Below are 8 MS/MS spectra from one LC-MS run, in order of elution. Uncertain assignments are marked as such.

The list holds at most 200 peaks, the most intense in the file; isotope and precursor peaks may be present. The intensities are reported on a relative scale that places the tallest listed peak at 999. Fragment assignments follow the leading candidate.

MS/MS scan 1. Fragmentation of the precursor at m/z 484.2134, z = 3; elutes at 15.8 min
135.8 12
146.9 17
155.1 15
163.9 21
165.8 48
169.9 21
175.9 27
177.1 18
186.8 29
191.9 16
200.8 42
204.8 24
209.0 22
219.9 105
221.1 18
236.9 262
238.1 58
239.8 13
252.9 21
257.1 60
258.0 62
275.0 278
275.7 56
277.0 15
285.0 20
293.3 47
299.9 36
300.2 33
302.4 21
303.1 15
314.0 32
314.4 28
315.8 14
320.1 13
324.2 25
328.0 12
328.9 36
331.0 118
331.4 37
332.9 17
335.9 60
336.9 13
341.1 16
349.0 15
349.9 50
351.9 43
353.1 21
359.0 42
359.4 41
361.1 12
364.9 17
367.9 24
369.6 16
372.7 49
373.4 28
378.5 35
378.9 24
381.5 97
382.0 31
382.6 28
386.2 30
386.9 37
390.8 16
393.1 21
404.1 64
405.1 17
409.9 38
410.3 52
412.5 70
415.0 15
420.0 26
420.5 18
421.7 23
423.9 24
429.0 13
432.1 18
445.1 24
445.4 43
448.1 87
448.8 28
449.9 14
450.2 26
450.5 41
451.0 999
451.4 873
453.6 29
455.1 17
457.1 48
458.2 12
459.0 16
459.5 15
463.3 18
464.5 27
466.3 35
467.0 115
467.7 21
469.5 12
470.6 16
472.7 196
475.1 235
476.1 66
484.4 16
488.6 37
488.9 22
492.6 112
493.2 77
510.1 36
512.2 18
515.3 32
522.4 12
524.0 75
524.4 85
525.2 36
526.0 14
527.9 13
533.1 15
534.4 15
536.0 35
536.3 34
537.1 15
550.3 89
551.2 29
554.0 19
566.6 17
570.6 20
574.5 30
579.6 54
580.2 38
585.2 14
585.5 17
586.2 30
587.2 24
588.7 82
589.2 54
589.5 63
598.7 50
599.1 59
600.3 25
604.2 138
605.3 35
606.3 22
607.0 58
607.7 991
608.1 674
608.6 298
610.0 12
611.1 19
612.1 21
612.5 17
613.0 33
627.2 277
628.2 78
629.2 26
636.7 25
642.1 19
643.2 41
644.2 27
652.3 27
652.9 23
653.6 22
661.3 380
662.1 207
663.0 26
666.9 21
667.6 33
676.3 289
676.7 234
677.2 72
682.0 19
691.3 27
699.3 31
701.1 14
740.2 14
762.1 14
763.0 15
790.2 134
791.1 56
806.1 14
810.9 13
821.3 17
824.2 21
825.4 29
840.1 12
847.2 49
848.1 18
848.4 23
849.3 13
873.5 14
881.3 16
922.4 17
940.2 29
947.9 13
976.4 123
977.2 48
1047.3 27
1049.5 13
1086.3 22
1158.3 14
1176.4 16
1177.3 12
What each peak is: none
Likeliest peptide: none found
Precursor neutral mass: 1449.618 Da

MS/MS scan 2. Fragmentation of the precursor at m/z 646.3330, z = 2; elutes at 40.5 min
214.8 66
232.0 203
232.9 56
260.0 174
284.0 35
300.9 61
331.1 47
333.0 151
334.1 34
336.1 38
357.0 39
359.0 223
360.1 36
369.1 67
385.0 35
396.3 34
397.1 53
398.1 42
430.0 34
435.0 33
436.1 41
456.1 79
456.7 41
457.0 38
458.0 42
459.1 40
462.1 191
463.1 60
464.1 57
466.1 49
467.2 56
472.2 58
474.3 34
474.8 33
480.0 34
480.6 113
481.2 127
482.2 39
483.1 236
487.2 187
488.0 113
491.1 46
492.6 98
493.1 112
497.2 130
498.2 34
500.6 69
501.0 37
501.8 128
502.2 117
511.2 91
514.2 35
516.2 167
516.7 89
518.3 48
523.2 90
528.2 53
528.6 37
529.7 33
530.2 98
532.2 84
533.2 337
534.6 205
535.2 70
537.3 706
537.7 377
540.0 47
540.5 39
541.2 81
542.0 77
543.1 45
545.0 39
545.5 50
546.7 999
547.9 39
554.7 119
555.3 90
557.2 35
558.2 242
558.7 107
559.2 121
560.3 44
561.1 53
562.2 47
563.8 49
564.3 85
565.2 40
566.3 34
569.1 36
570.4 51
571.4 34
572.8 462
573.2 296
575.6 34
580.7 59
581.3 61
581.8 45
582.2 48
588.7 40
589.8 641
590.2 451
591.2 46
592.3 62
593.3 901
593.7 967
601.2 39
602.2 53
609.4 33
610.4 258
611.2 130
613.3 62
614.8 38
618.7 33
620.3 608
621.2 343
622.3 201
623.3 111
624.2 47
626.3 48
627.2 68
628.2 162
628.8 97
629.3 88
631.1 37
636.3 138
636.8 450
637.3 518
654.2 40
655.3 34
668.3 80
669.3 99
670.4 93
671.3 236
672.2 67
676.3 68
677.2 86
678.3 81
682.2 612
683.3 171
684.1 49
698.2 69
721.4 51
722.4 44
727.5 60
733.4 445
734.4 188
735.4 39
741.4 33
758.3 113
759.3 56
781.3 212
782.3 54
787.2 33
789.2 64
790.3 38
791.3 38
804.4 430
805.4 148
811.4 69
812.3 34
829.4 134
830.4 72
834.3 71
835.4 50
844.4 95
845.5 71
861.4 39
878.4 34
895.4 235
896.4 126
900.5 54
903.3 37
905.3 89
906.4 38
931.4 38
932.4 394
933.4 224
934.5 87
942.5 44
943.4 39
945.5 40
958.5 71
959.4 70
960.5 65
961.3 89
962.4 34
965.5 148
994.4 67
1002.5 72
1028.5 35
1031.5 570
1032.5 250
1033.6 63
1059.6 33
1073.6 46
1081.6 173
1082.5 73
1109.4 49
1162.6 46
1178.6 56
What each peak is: b_5+ at 511.2, b_11++ at 537.3, b_12++ at 572.8, y_12++ at 589.8, b_6-H2O+ at 592.3, b_6+ at 610.4, precursor-H2O++ at 637.3, y_7+ at 682.2, y_7+ M+1 at 683.3, y_8+ at 781.3, y_8+ M+1 at 782.3, b_8+ at 844.4, y_9+ at 895.4, y_9+ M+1 at 896.4, y_10+ at 994.4, b_10+ at 1002.5, b_11+ at 1073.6, y_11+ at 1081.6, y_11+ M+1 at 1082.5, y_12+ at 1178.6
Likeliest peptide: IPSVNVPHSAAAE - probable
Formula: C56H90N16O19 | Bonds covered: 10 of 12 | Precursor neutral mass: 1290.651 Da

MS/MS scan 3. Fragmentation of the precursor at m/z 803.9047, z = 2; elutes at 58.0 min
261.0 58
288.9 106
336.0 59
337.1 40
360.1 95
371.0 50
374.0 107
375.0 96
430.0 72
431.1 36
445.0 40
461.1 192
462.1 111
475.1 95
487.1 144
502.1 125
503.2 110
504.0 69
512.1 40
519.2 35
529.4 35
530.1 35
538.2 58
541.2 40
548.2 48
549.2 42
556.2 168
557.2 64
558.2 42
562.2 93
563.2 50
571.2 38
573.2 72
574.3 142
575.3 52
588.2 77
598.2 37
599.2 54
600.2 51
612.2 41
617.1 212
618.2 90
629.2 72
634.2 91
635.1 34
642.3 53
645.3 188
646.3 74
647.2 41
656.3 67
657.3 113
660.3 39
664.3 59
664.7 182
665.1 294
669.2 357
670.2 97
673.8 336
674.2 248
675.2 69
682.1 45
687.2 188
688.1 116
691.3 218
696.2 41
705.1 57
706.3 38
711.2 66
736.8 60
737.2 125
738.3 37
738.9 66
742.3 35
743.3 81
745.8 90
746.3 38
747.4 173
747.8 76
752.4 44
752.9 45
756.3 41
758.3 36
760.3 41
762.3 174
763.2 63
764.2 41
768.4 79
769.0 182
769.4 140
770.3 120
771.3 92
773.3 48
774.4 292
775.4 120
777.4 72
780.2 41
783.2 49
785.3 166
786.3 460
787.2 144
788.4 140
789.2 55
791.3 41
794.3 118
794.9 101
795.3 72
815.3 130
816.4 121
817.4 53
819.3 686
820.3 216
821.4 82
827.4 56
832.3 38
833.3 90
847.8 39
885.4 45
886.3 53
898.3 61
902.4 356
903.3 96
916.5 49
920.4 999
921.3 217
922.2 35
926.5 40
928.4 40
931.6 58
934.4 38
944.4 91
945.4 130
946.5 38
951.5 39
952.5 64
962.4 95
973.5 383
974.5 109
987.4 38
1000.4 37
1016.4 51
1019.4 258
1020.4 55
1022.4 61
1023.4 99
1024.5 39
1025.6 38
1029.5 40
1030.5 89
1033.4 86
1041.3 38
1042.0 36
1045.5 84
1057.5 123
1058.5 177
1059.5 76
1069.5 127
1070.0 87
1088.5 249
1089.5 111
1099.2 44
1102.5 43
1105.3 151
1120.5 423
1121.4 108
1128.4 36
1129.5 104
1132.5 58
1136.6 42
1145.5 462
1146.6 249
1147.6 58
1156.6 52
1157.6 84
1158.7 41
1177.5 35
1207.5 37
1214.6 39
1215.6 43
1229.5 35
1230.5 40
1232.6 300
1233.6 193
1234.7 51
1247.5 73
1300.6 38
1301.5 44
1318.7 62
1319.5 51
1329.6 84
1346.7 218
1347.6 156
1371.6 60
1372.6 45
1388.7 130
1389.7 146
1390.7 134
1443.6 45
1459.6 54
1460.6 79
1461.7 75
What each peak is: y_4+ at 360.1, y_5+ at 461.1, b_5+ at 519.2, y_6+ at 574.3, y_6+ M+1 at 575.3, b_6+ at 634.2, b_6+ M+1 at 635.1, y_7+ at 645.3, y_7+ M+1 at 646.3, y_14++ at 673.8, b_7-H2O+ at 687.2, y_15++ at 747.4, y_8+ at 774.4, y_8+ M+1 at 775.4, precursor-H2O++ at 794.9, b_8-H2O+ at 815.3, b_8+ at 833.3, y_9+ at 902.4, y_9+ M+1 at 903.3, b_9-H2O+ at 944.4, b_9-NH3+ at 945.4, b_9-NH3+ M+1 at 946.5, b_9+ at 962.4, y_10+ at 973.5, y_10+ M+1 at 974.5, b_10-NH3+ at 1016.4, b_10+ at 1033.4, y_11+ at 1088.5, y_11+ M+1 at 1089.5, b_11-NH3+ at 1129.5, y_12+ at 1145.5, b_12-NH3+ at 1230.5, y_13+ at 1232.6, y_13+ M+1 at 1233.6, b_12+ at 1247.5, b_13-H2O+ at 1300.6, b_13-NH3+ at 1301.5, y_14-NH3+ at 1329.6, y_14+ at 1346.7, y_14+ M+1 at 1347.6, b_14-H2O+ at 1371.6, b_14+ at 1389.7, b_14+ M+1 at 1390.7, b_15+ at 1460.6, b_15+ M+1 at 1461.7
Likeliest peptide: IFNSGDAQEALTAAAK - secure
Formula: C69H111N19O25 | Bonds covered: 14 of 15 | Precursor neutral mass: 1605.795 Da

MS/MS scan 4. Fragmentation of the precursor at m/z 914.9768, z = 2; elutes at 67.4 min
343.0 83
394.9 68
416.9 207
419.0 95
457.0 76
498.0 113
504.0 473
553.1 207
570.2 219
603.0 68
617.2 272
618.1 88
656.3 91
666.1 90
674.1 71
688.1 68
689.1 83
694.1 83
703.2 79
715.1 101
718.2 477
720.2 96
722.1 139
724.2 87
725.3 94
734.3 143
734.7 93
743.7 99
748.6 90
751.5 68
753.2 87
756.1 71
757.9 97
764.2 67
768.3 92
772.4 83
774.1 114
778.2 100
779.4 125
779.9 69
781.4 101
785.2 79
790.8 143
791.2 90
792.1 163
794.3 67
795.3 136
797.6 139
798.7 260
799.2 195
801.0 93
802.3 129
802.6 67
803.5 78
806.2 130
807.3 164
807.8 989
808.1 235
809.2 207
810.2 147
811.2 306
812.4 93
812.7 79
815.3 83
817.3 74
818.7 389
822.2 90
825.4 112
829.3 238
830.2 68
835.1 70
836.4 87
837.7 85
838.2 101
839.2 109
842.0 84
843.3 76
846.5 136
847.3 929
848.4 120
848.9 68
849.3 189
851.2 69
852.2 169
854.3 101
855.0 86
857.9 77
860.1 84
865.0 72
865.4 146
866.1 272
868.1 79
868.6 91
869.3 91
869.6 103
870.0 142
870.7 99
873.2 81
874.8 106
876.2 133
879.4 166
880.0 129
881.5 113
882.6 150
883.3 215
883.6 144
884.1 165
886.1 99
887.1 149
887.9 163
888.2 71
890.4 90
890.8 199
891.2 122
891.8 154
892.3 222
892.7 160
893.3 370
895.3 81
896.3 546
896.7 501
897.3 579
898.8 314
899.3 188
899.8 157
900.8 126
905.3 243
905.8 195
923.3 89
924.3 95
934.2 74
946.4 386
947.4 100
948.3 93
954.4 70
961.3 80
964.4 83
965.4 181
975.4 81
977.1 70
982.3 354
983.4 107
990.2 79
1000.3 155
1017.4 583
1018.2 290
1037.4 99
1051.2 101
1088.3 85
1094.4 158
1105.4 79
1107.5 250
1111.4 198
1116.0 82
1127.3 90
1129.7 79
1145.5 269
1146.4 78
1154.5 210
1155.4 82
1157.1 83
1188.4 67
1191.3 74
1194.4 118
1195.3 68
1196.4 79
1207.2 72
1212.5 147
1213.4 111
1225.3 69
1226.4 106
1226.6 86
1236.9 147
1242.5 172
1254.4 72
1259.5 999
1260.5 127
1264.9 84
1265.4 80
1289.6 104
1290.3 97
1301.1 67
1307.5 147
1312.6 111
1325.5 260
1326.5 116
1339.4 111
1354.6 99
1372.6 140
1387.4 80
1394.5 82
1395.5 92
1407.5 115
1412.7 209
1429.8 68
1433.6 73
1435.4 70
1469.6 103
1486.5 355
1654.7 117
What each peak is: none
Likeliest peptide: none found
Precursor neutral mass: 1827.939 Da

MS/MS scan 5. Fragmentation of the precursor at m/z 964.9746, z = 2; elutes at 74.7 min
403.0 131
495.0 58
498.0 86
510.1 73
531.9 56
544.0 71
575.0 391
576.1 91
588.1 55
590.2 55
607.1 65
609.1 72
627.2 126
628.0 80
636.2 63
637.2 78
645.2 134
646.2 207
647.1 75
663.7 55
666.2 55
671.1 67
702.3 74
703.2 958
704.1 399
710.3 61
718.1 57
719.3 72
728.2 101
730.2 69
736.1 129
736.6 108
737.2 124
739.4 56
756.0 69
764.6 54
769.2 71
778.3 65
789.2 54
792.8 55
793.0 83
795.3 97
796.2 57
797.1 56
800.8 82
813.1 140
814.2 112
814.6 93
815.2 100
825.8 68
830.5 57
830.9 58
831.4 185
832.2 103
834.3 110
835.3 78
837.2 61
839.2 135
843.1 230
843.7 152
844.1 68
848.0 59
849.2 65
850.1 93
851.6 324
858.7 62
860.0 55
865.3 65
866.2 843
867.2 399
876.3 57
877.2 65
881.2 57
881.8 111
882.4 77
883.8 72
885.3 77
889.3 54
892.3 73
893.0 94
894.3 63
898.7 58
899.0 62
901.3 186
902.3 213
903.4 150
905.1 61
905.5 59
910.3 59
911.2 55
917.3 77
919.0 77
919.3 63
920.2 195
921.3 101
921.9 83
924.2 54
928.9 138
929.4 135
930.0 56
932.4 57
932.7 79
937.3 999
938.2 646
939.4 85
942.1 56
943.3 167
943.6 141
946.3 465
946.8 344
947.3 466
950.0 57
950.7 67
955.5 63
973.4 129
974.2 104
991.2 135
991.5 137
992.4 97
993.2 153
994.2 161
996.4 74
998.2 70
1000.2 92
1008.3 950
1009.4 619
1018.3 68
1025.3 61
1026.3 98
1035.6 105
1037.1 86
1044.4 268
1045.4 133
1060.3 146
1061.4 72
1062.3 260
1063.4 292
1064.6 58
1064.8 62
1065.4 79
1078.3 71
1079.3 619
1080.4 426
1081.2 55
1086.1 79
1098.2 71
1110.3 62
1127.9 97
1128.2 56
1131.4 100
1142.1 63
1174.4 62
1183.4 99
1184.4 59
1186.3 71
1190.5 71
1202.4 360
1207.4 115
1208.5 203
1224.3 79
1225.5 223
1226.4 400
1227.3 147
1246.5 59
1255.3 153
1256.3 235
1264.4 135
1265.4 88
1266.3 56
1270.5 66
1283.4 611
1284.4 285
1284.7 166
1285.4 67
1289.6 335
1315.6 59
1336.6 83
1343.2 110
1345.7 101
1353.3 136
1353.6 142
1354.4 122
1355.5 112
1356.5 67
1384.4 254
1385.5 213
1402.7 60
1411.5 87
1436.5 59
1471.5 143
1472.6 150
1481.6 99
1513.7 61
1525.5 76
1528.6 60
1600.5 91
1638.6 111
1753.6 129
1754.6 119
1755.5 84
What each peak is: none
Likeliest peptide: no reliable match
Precursor neutral mass: 1927.935 Da

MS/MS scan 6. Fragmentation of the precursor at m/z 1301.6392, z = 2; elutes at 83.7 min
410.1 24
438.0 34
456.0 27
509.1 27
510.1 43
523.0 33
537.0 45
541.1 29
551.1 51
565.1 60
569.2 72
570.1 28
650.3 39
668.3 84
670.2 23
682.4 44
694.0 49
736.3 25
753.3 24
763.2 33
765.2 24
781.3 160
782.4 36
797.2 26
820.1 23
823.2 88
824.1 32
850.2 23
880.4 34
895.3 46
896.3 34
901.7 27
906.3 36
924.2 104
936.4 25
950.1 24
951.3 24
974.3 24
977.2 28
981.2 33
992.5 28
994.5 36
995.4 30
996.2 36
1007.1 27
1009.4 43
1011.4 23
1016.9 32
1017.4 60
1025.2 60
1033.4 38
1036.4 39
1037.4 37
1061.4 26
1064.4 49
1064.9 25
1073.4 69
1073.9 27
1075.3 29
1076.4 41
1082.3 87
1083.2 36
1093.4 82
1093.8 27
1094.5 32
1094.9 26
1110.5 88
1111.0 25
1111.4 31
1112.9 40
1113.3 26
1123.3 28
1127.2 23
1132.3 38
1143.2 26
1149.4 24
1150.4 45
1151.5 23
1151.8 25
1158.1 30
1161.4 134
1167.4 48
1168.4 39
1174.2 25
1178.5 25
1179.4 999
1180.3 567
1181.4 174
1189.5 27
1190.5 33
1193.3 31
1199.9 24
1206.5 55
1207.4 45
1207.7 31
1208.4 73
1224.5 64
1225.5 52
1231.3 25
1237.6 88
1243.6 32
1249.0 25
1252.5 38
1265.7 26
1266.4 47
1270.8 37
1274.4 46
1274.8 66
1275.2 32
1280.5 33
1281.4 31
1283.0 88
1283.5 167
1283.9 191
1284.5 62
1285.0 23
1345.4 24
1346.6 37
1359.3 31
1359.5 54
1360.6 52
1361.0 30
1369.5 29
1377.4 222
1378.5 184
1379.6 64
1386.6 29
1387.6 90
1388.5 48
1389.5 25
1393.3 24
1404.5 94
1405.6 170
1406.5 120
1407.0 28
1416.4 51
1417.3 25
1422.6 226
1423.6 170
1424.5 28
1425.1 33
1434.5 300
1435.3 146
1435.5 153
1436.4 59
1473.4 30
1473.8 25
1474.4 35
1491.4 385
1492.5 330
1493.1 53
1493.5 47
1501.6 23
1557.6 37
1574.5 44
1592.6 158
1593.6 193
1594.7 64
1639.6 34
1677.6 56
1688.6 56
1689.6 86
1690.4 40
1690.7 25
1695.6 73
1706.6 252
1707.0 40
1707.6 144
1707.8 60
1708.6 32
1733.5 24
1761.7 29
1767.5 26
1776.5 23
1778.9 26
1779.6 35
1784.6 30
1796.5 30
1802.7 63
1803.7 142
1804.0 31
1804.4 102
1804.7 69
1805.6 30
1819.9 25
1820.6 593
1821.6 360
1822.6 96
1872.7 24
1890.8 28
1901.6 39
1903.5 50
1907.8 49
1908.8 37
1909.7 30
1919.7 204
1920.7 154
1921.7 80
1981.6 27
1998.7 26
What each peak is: b_5+ at 456.0, b_6-H2O+ at 551.1, y_5+ at 565.1, b_6+ at 569.2, b_6+ M+1 at 570.1, a_8+ at 753.3, b_8+ at 781.3, b_8+ M+1 at 782.4, y_7+ at 823.2, y_7+ M+1 at 824.1, b_9+ at 895.3, y_8-H2O+ at 906.3, y_8+ at 924.2, b_10+ at 1009.4, y_9+ at 1025.2, y_10+ at 1082.3, y_10+ M+1 at 1083.2, b_11-NH3+ at 1093.4, b_11+ at 1110.5, b_12-H2O+ at 1149.4, b_12-NH3+ at 1150.4, b_12-NH3+ M+1 at 1151.5, y_11-H2O+ at 1161.4, b_12+ at 1167.4, b_12+ M+1 at 1168.4, y_11+ at 1179.4, y_11+ M+1 at 1180.3, b_13-H2O+ at 1206.5, b_13+ at 1224.5, b_13+ M+1 at 1225.5, y_12+ at 1280.5, y_12+ M+1 at 1281.4, y_13+ at 1377.4, y_13+ M+1 at 1378.5, b_15-H2O+ at 1404.5, b_15-NH3+ at 1405.6, b_15-NH3+ M+1 at 1406.5, b_15+ at 1422.6, b_15+ M+1 at 1423.6, y_14+ at 1434.5, y_15+ at 1491.4, y_15+ M+1 at 1492.5, b_16-H2O+ at 1501.6, y_16-H2O+ at 1574.5, y_16+ at 1592.6, y_16+ M+1 at 1593.6, y_17-H2O+ at 1688.6, y_17-NH3+ at 1689.6, y_17-NH3+ M+1 at 1690.4, y_17+ at 1706.6, b_19-NH3+ at 1761.7, y_18-H2O+ at 1802.7, y_18-NH3+ at 1803.7, y_18+ at 1820.6, y_18+ M+1 at 1821.6, b_20-NH3+ at 1890.8, b_20+ at 1907.8, b_20+ M+1 at 1908.8, y_19+ at 1919.7, y_19+ M+1 at 1920.7
Likeliest peptide: LGGLDILVNNTGGPTPGTTEEMTGEK via the M+1 peak - probable
Formula: C109H181N29O42S | Bonds covered: 17 of 25 | Precursor neutral mass: 2601.264 Da (M+1 peak)

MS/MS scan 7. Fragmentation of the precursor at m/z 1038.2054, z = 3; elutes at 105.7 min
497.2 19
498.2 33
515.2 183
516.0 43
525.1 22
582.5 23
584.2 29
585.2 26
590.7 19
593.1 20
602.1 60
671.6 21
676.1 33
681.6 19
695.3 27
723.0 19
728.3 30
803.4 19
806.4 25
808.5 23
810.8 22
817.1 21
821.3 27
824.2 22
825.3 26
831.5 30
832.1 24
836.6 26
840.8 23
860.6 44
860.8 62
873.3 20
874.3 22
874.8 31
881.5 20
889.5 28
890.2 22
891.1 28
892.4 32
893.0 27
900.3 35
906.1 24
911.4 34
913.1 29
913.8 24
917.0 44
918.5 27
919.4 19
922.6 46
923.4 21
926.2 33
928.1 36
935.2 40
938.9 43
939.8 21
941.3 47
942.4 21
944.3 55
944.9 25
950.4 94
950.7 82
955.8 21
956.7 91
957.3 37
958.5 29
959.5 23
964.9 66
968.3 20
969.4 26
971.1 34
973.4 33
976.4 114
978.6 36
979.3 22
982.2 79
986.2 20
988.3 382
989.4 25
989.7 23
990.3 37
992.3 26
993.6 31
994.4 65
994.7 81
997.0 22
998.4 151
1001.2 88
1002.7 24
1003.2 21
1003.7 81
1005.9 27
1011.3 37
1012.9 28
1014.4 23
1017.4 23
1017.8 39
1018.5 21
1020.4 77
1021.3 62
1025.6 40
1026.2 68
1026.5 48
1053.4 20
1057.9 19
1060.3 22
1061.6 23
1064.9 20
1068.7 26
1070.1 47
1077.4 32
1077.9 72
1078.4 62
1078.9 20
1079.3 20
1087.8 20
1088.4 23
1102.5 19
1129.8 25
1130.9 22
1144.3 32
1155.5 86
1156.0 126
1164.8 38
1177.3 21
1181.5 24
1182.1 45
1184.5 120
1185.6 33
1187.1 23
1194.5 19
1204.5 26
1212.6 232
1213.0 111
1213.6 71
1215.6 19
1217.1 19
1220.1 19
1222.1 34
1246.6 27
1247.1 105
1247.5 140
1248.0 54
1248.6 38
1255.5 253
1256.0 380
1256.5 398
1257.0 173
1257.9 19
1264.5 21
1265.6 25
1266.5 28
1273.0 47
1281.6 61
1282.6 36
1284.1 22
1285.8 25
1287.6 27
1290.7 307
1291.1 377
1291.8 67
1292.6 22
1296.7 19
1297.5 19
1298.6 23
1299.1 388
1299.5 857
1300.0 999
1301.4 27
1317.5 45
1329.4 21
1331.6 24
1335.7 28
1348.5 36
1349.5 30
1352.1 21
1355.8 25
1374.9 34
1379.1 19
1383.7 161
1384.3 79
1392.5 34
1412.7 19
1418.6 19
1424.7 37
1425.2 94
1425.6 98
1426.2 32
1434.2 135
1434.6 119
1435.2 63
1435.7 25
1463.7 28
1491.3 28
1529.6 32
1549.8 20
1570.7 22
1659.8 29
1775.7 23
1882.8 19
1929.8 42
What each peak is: none
Likeliest peptide: no confident match
Precursor neutral mass: 3111.594 Da

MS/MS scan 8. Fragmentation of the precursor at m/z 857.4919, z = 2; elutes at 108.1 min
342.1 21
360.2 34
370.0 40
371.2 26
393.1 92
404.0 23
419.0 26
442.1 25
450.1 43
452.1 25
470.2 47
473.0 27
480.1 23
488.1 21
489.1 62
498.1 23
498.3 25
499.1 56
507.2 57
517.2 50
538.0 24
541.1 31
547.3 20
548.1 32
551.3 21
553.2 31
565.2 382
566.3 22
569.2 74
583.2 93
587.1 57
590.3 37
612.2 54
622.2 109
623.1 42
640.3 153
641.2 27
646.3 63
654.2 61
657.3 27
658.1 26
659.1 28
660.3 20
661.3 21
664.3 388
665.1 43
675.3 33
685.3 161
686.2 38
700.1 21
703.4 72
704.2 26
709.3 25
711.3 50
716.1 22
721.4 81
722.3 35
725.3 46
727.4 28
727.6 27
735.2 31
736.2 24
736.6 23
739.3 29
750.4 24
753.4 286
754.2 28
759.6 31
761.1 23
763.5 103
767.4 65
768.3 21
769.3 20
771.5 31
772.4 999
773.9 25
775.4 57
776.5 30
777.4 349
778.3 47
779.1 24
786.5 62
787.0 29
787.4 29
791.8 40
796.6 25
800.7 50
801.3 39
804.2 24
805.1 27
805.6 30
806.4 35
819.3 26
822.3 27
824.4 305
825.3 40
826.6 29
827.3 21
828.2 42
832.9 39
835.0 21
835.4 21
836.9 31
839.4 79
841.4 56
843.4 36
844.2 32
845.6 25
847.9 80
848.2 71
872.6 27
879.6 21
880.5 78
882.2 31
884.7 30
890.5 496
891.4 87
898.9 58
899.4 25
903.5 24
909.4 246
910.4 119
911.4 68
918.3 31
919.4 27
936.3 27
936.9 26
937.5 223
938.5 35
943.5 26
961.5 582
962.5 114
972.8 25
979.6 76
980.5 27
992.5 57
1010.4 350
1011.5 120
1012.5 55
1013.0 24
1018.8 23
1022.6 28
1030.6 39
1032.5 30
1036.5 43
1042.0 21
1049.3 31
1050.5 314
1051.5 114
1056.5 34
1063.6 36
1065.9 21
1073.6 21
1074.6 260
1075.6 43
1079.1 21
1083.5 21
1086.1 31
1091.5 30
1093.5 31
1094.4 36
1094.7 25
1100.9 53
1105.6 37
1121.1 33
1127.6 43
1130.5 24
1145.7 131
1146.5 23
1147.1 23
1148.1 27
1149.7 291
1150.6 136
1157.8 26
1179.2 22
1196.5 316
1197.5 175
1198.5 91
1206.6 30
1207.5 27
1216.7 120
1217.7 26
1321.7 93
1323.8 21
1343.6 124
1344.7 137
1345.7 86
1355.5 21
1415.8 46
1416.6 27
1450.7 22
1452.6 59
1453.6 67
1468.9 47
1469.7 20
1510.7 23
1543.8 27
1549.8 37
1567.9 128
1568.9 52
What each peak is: none
Likeliest peptide: no reliable match
Precursor neutral mass: 1712.969 Da

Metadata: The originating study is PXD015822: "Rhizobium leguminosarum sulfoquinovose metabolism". Sample origin: Rhizobium cf. leguminosarum. Sample conditions: material: whole cell lysate; treatment: sulfoquinovose. Protease for the digest: trypsin. Recorded with CID fragmentation (instrument: LTQ Orbitrap Elite). Expect fragment mass errors of up to 0.5 m/z.